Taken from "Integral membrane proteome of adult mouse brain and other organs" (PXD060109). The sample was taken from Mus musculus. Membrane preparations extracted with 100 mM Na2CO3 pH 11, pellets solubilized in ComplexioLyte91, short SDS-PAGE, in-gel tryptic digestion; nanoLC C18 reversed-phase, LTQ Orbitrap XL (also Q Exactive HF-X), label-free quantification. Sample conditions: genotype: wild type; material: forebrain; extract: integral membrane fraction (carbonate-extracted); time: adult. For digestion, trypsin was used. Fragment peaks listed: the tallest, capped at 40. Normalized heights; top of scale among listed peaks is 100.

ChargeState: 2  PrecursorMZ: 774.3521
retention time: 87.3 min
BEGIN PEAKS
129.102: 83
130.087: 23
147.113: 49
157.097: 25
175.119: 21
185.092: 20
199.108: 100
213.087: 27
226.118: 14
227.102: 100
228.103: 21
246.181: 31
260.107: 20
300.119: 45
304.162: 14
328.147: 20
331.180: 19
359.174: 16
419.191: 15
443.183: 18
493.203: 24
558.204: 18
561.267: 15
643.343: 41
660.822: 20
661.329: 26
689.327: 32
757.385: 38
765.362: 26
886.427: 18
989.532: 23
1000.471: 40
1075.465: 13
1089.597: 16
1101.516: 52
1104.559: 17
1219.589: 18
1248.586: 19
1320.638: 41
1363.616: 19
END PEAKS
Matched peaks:
a2	157.097
y1	175.119
b2	185.092
b3	300.119
y2	304.162
y5	643.343
y6	757.385
y7	886.427
y8	1000.471
y9	1101.516
y10	1248.586
y11	1363.616
Best hit: SPDFTNENPLET[Formyl]R (probable)
Mods: formylation on T12
Elemental formula: C65H98N18O26
Calculated mass: 1546.6900 Da
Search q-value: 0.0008
Protein: Sodium/potassium-transporting ATPase subunit alpha-1 (Atp1a1, Q8VDN2)
Protein's organism: Mus musculus
Observed mass: 1546.690 Da
Residues the ladder does not order: S1-P2, P9-E11